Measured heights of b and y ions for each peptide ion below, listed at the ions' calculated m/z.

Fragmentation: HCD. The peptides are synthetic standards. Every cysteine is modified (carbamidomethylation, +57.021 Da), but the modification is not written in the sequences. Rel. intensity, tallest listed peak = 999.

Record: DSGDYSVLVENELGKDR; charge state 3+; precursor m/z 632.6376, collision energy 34
m/z: 175.1190 Int.: 408 "y1"
m/z: 203.0663 Int.: 575 "b2"
m/z: 260.0877 Int.: 223 "b3"
m/z: 290.1459 Int.: 132 "y2"
m/z: 375.1147 Int.: 290 "b4"
m/z: 416.2196 Int.: 74 "y7(2+)"
m/z: 418.2408 Int.: 80 "y3"
m/z: 475.2623 Int.: 439 "y4"
m/z: 480.7409 Int.: 175 "y8(2+)"
m/z: 530.2751 Int.: 370 "y9(2+)"
m/z: 538.1780 Int.: 40 "b5"
m/z: 586.8171 Int.: 497 "y10(2+)"
m/z: 588.3464 Int.: 458 "y5"
m/z: 636.3513 Int.: 250 "y11(2+)"
m/z: 679.8674 Int.: 442 "y12(2+)"
m/z: 717.3890 Int.: 168 "y6"
m/z: 761.3990 Int.: 196 "y13(2+)"
m/z: 818.9125 Int.: 59 "y14(2+)"
m/z: 831.4319 Int.: 504 "y7"
m/z: 847.4232 Int.: 184 "y15(2+)"
m/z: 890.9392 Int.: 26 "y16(2+)"
m/z: 960.4745 Int.: 999 "y8"
m/z: 1059.5430 Int.: 696 "y9"
m/z: 1172.6270 Int.: 548 "y10"
m/z: 1271.6954 Int.: 72 "y11"
m/z: 1358.7274 Int.: 98 "y12"

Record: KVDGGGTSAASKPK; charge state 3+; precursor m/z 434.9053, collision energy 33
m/z: 147.1128 Int.: 112 "y1"
m/z: 244.1656 Int.: 867 "y2"
m/z: 265.6685 Int.: 170 "y5(2+)"
m/z: 301.1870 Int.: 78 "y6(2+)"
m/z: 308.1585 Int.: 61 "b7(2+)"
m/z: 344.7030 Int.: 103 "y7(2+)"
m/z: 372.2605 Int.: 122 "y3"
m/z: 457.2405 Int.: 89 "b5"
m/z: 459.2926 Int.: 522 "y4"
m/z: 514.2620 Int.: 231 "b6"
m/z: 530.3297 Int.: 999 "y5"
m/z: 601.3668 Int.: 411 "y6"
m/z: 615.3097 Int.: 213 "b7"
m/z: 688.3988 Int.: 191 "y7"
m/z: 702.3417 Int.: 173 "b8"
m/z: 773.3788 Int.: 107 "b9"

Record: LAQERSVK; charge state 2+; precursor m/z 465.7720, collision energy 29
m/z: 147.1128 Int.: 462 "y1"
m/z: 185.1284 Int.: 350 "b2"
m/z: 246.1812 Int.: 21 "y2"
m/z: 313.1870 Int.: 62 "b3"
m/z: 333.2133 Int.: 20 "y3"
m/z: 343.1850 Int.: 13 "b6(2+)"
m/z: 373.7114 Int.: 458 "y6(2+)"
m/z: 409.2299 Int.: 751 "y7(2+)"
m/z: 489.3144 Int.: 158 "y4"
m/z: 598.3307 Int.: 44 "b5"
m/z: 618.3569 Int.: 331 "y5"
m/z: 685.3628 Int.: 192 "b6"
m/z: 746.4155 Int.: 999 "y6"
m/z: 784.4312 Int.: 399 "b7"
m/z: 817.4526 Int.: 687 "y7"

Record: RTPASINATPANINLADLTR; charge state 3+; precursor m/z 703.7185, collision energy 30
m/z: 175.1190 Int.: 165 "y1"
m/z: 258.1561 Int.: 45 "b2"
m/z: 276.1666 Int.: 55 "y2"
m/z: 370.7061 Int.: 108 "b7(2+)"
m/z: 389.2507 Int.: 213 "y3"
m/z: 406.2247 Int.: 118 "b8(2+)"
m/z: 426.2459 Int.: 42 "b4"
m/z: 456.7485 Int.: 471 "b9(2+)"
m/z: 504.2776 Int.: 225 "y4"
m/z: 505.2749 Int.: 119 "b10(2+)"
m/z: 513.2780 Int.: 95 "b5"
m/z: 540.7935 Int.: 51 "b11(2+)"
m/z: 575.3148 Int.: 583 "y5"
m/z: 597.8149 Int.: 114 "b12(2+)"
m/z: 599.3329 Int.: 842 "y11(2+)"
m/z: 649.8568 Int.: 36 "y12(2+)"
m/z: 654.3569 Int.: 210 "b13(2+)"
m/z: 688.3988 Int.: 323 "y6"
m/z: 740.4050 Int.: 118 "b7"
m/z: 767.9205 Int.: 81 "b15(2+)"
m/z: 802.4418 Int.: 957 "y7"
m/z: 803.4390 Int.: 312 "b16(2+)"
m/z: 811.4421 Int.: 151 "b8"
m/z: 842.4548 Int.: 174 "y16(2+)"
m/z: 912.4897 Int.: 999 "b9"
m/z: 915.5258 Int.: 273 "y8"
m/z: 1029.5687 Int.: 375 "y9"
m/z: 1080.5796 Int.: 69 "b11"
m/z: 1100.6058 Int.: 207 "y10"
m/z: 1194.6226 Int.: 143 "b12"
m/z: 1197.6586 Int.: 851 "y11"

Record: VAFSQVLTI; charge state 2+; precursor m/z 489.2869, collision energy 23
m/z: 132.1019 Int.: 595 "y1"
m/z: 171.1128 Int.: 289 "b2"
m/z: 233.1496 Int.: 999 "y2"
m/z: 533.2719 Int.: 295 "b5"
m/z: 632.3402 Int.: 283 "b6"
m/z: 745.4243 Int.: 238 "b7"

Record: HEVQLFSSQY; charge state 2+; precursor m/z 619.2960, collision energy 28
m/z: 182.0812 Int.: 291 "y1"
m/z: 267.1088 Int.: 157 "b2"
m/z: 304.1635 Int.: 87 "b5(2+)"
m/z: 310.1397 Int.: 205 "y2"
m/z: 366.1772 Int.: 110 "b3"
m/z: 377.6978 Int.: 230 "b6(2+)"
m/z: 397.1718 Int.: 86 "y3"
m/z: 421.2138 Int.: 240 "b7(2+)"
m/z: 464.7298 Int.: 21 "b8(2+)"
m/z: 484.2038 Int.: 80 "y4"
m/z: 494.2358 Int.: 350 "b4"
m/z: 528.7591 Int.: 6 "b9(2+)"
m/z: 607.3198 Int.: 999 "b5"
m/z: 631.2722 Int.: 49 "y5"
m/z: 744.3563 Int.: 15 "y6"
m/z: 754.3882 Int.: 795 "b6"
m/z: 841.4203 Int.: 344 "b7"
m/z: 928.4523 Int.: 131 "b8"
m/z: 1056.5109 Int.: 161 "b9"

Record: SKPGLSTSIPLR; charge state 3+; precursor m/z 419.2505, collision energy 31
m/z: 157.0972 Int.: 9 "b3(2+)"
m/z: 175.1190 Int.: 212 "y1"
m/z: 193.1315 Int.: 187 "y3(2+)"
m/z: 216.1343 Int.: 120 "b2"
m/z: 242.1499 Int.: 6 "b5(2+)"
m/z: 249.6736 Int.: 7 "y4(2+)"
m/z: 288.2030 Int.: 75 "y2"
m/z: 313.1870 Int.: 9 "b3"
m/z: 336.1898 Int.: 4 "b7(2+)"
m/z: 370.2085 Int.: 10 "b4"
m/z: 385.2558 Int.: 999 "y3"
m/z: 483.2926 Int.: 29 "b5"
m/z: 484.7742 Int.: 8 "b10(2+)"
m/z: 498.3398 Int.: 115 "y4"
m/z: 520.8086 Int.: 22 "y10(2+)"
m/z: 570.3246 Int.: 16 "b6"
m/z: 584.8561 Int.: 5 "y11(2+)"
m/z: 585.3719 Int.: 262 "y5"
m/z: 671.3723 Int.: 18 "b7"
m/z: 686.4196 Int.: 73 "y6"
m/z: 758.4043 Int.: 53 "b8"
m/z: 773.4516 Int.: 36 "y7"
m/z: 871.4883 Int.: 5 "b9"
m/z: 886.5356 Int.: 7 "y8"
m/z: 943.5571 Int.: 18 "y9"

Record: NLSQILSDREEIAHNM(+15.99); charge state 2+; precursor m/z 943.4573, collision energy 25
m/z: 166.0532 Int.: 54 "y1"
m/z: 228.1343 Int.: 237 "b2"
m/z: 280.0962 Int.: 466 "y2"
m/z: 315.1663 Int.: 47 "b3"
m/z: 417.1551 Int.: 803 "y3"
m/z: 443.2249 Int.: 178 "b4"
m/z: 488.1922 Int.: 645 "y4"
m/z: 556.3090 Int.: 226 "b5"
m/z: 601.2762 Int.: 192 "y5"
m/z: 669.3930 Int.: 95 "b6"
m/z: 730.3188 Int.: 82 "y6"
m/z: 803.9128 Int.: 594 "b14(2+)"
m/z: 829.8938 Int.: 274 "y14(2+)"
m/z: 860.9343 Int.: 999 "b15(2+)"
m/z: 886.4358 Int.: 72 "y15(2+)"
m/z: 1015.4626 Int.: 197 "y8"
m/z: 1156.5957 Int.: 62 "b10"
m/z: 1217.5215 Int.: 183 "y10"
m/z: 1285.6383 Int.: 254 "b11"
m/z: 1330.6056 Int.: 211 "y11"
m/z: 1398.7223 Int.: 468 "b12"
m/z: 1469.7594 Int.: 514 "b13"
m/z: 1606.8184 Int.: 133 "b14"

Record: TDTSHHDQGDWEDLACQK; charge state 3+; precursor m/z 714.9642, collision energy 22
m/z: 147.1128 Int.: 40 "y1"
m/z: 217.0819 Int.: 104 "b2"
m/z: 275.1714 Int.: 57 "y2"
m/z: 435.2020 Int.: 237 "y3"
m/z: 461.6861 Int.: 243 "b8(2+)"
m/z: 490.1968 Int.: 93 "b9(2+)"
m/z: 506.2391 Int.: 330 "y4"
m/z: 525.2397 Int.: 81 "y8(2+)"
m/z: 547.7103 Int.: 999 "b10(2+)"
m/z: 619.3232 Int.: 277 "y5"
m/z: 640.7500 Int.: 649 "b11(2+)"
m/z: 675.2932 Int.: 74 "y11(2+)"
m/z: 705.2712 Int.: 964 "b12(2+)"
m/z: 734.3502 Int.: 910 "y6"
m/z: 762.7847 Int.: 820 "b13(2+)"
m/z: 801.3361 Int.: 160 "y13(2+)"
m/z: 819.3268 Int.: 517 "b14(2+)"
m/z: 854.8453 Int.: 317 "b15(2+)"
m/z: 863.3928 Int.: 532 "y7"
m/z: 869.8655 Int.: 83 "y14(2+)"
m/z: 913.3815 Int.: 101 "y15(2+)"
m/z: 934.8607 Int.: 159 "b16(2+)"
m/z: 963.9054 Int.: 417 "y16(2+)"
m/z: 1021.4189 Int.: 63 "y17(2+)"
m/z: 1049.4720 Int.: 411 "y8"
m/z: 1094.4133 Int.: 227 "b10"

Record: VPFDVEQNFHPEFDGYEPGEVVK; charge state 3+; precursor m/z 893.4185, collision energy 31
m/z: 147.1128 Int.: 289 "y1"
m/z: 197.1284 Int.: 395 "b2"
m/z: 246.1812 Int.: 319 "y2"
m/z: 344.1969 Int.: 49 "b3"
m/z: 345.2496 Int.: 209 "y3"
m/z: 459.2238 Int.: 309 "b4"
m/z: 474.2922 Int.: 28 "y4"
m/z: 558.2922 Int.: 51 "b5"
m/z: 628.3665 Int.: 999 "y6"
m/z: 687.3348 Int.: 54 "b6"
m/z: 733.3459 Int.: 284 "y13(2+)"
m/z: 757.4091 Int.: 120 "y7"
m/z: 793.8674 Int.: 29 "b13(2+)"
m/z: 815.3934 Int.: 51 "b7"
m/z: 875.4096 Int.: 32 "y15(2+)"
m/z: 920.4724 Int.: 53 "y8"
m/z: 929.4363 Int.: 53 "b8"
m/z: 932.4310 Int.: 88 "y16(2+)"
m/z: 961.4232 Int.: 41 "b16(2+)"
m/z: 977.4938 Int.: 327 "y9"
m/z: 996.4603 Int.: 112 "y17(2+)"
m/z: 1025.9445 Int.: 117 "b17(2+)"
m/z: 1060.9816 Int.: 231 "y18(2+)"
m/z: 1076.5048 Int.: 79 "b9"
m/z: 1092.5208 Int.: 146 "y10"
m/z: 1110.5159 Int.: 209 "y19(2+)"
m/z: 1167.5029 Int.: 58 "b20(2+)"
m/z: 1168.0293 Int.: 346 "y20(2+)"
m/z: 1213.5636 Int.: 80 "b10"
m/z: 1239.5892 Int.: 159 "y11"
m/z: 1241.5635 Int.: 357 "y21(2+)"
m/z: 1290.0898 Int.: 40 "y22(2+)"
m/z: 1368.6318 Int.: 59 "y12"
m/z: 1465.6846 Int.: 553 "y13"
m/z: 1602.7434 Int.: 87 "y14"

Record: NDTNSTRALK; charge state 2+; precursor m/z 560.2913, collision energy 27
m/z: 147.1128 Int.: 310 "y1"
m/z: 230.0771 Int.: 352 "b2"
m/z: 260.1969 Int.: 96 "y2"
m/z: 331.1248 Int.: 109 "b3"
m/z: 331.2340 Int.: 48 "y3"
m/z: 395.1779 Int.: 40 "b7(2+)"
m/z: 395.2325 Int.: 23 "y7(2+)"
m/z: 430.6965 Int.: 135 "b8(2+)"
m/z: 445.1678 Int.: 22 "b4"
m/z: 445.7563 Int.: 999 "y8(2+)"
m/z: 487.2385 Int.: 42 "b9(2+)"
m/z: 487.3351 Int.: 44 "y4"
m/z: 503.2698 Int.: 246 "y9(2+)"
m/z: 532.1998 Int.: 20 "b5"
m/z: 588.3828 Int.: 77 "y5"
m/z: 675.4148 Int.: 213 "y6"
m/z: 789.4577 Int.: 324 "y7"
m/z: 860.3857 Int.: 142 "b8"
m/z: 890.5054 Int.: 369 "y8"
m/z: 973.4697 Int.: 371 "b9"
m/z: 1005.5323 Int.: 37 "y9"

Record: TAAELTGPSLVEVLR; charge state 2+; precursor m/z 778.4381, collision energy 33
m/z: 173.0921 Int.: 310 "b2"
m/z: 175.1190 Int.: 122 "y1"
m/z: 244.1292 Int.: 296 "b3"
m/z: 288.2030 Int.: 40 "y2"
m/z: 373.1718 Int.: 300 "b4"
m/z: 387.2714 Int.: 63 "y3"
m/z: 456.7793 Int.: 42 "y8(2+)"
m/z: 486.2558 Int.: 98 "b5"
m/z: 516.3140 Int.: 90 "y4"
m/z: 587.3035 Int.: 39 "b6"
m/z: 615.3824 Int.: 75 "y5"
m/z: 644.3250 Int.: 21 "b7"
m/z: 728.4665 Int.: 46 "y6"
m/z: 815.4985 Int.: 38 "y7"
m/z: 828.4098 Int.: 23 "b9"
m/z: 912.5513 Int.: 566 "y8"
m/z: 941.4938 Int.: 30 "b10"
m/z: 969.5728 Int.: 999 "y9"
m/z: 1070.6205 Int.: 877 "y10"
m/z: 1183.7045 Int.: 278 "y11"
m/z: 1312.7471 Int.: 106 "y12"
m/z: 1383.7842 Int.: 64 "y13"